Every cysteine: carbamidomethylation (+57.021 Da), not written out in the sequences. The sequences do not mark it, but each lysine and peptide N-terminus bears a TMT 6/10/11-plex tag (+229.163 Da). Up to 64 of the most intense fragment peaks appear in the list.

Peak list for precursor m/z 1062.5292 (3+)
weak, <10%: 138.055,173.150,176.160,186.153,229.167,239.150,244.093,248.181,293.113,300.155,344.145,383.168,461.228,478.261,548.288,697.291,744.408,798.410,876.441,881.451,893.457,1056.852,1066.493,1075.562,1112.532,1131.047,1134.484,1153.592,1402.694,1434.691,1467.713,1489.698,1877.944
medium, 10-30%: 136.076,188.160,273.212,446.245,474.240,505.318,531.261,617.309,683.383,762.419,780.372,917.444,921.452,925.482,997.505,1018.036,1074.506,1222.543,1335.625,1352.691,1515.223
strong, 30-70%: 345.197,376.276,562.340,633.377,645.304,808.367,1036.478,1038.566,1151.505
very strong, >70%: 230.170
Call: DEGNYLDDALVRQDAQDLYEAGEK
How sure: confident
Molecular formula: C131[13C]8H215N33[15N]2O50; Monoisotopic mass: 3184.5566 Da; Precursor error: +2.9 ppm; Share of listed intensity explained: 82%; Cleavages seen: 21 of 23; Protein match: Annexin A4 (ANXA4, P09525); Location: 161-184; Organism: Homo sapiens; Order taken from the database: R12-Q13, A15-Q16
Labelled peaks:
136.08 → immonium Y
230.17 → whole tag
244.09 → int QD
293.11 → int YE
300.16 → int DAL
344.15 → int LDD
345.20 → b1
376.28 → y1
446.25 → a2
474.24 → b2
505.32 → y2
531.26 → b3
562.34 → y3
617.31 → a4
633.38 → y4
645.30 → b4
744.41 → y5-H2O
762.42 → y5
780.37 → a5
808.37 → b5
876.44 → y13²⁺
893.46 → a6
917.44 → b14²⁺
921.45 → b6
925.48 → y6
1018.04 → y16²⁺
1036.48 → b7
1038.57 → y7
1056.85 → precursor-NH3³⁺
1074.51 → b17²⁺
1131.05 → b18²⁺
1134.48 → b8-NH3
1151.51 → b8
1153.59 → y8
1222.54 → b9
1335.63 → b10
1352.69 → y10
1434.69 → b11
1467.71 → y11

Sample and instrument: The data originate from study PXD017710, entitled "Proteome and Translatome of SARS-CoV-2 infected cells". Sample source (organism): Homo sapiens. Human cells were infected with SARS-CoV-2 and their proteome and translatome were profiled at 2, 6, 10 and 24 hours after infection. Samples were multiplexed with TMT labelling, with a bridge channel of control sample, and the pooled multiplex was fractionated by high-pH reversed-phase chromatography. The sample: run type: fraction series; material: cells; fraction: 2. Proteolytic enzyme: trypsin. Measured on Q Exactive HF (HCD).